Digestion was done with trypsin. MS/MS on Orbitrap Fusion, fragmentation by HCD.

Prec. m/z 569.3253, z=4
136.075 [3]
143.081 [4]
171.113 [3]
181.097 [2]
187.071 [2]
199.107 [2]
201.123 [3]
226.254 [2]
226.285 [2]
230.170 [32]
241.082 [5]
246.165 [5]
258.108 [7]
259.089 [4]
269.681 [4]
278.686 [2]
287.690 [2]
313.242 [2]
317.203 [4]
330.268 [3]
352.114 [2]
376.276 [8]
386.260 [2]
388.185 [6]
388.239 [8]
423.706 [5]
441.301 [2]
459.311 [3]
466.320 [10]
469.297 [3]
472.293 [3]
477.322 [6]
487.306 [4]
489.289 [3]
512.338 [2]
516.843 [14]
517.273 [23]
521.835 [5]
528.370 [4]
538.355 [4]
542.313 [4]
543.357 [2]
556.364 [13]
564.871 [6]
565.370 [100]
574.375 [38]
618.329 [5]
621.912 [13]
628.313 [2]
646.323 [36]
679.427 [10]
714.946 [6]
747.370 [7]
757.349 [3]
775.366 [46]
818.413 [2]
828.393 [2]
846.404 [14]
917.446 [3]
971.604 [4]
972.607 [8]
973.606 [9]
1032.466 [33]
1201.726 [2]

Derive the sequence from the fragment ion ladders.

Precursor (4+) at m/z 569.3253: neutral mass 2273.272 Da.

y series (read from the C-terminus; start 19.018, water plus a proton):
y1 376.276: +357.258 = K(+229.16)
y2 477.322: +101.046 = T
y3 574.375: +97.053 = P
The last y ion falls 1699.90 short of MH+, which corresponds to a stretch of undetermined residues

b series from the N-terminal end, starting value H+ (1.007):
b1 317.203: +316.196 = S with the terminal +229.16
b2 388.239: +71.036 = A
b4 646.323: +258.084 = possibly E + E
b5 775.366: +129.043 = E
b6 846.404: +71.038 = A
b7 917.446: +71.042 = A
b8 1032.466: +115.020 = D

The complement of y 574.375 lies 668.45 from b 1032.466: a stretch of undetermined residues

What the steps support is (tmt)-SA(258.084 Da)EAAD(668.45 Da)PTK(tmt); they leave the rest open.

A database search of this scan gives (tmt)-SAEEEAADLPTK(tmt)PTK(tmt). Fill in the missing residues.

- EE: calculated 258.085, observed 258.084
- LPTK(tmt): calculated 668.442, observed 668.45
Calculated mass 2273.272 Da; observed 2273.272 Da.

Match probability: 99%
Annotation: y6²⁺ 565.370 | b5 775.366 | y3 574.375 | b4 646.323 | b8 1032.466 | intact tag 230.170 | y5²⁺ 516.843 | b6 846.404 | y7²⁺ 621.912 | y3-H2O 556.364 | y8²⁺ 679.427 | y4²⁺ 466.320 | y1 376.276 | b2 388.239 | a5 747.370 | internal AAD 258.108 | y2 477.322 | y9²⁺ 714.946 | a4 618.329 | internal EE-H2O 241.082 | internal AA 143.081 | b1 317.203 | internal EE 259.089 | a3 489.289 | b7 917.446 | internal PT-CO 171.113 | b5-H2O 757.349 | y2-H2O 459.311 | y3²⁺ 287.690 | b6-H2O 828.393 | y3-H2O²⁺ 278.686 | internal PT 199.107 | a6 818.413 | internal PT-H2O 181.097 | b4-H2O 628.313 | internal AD 187.071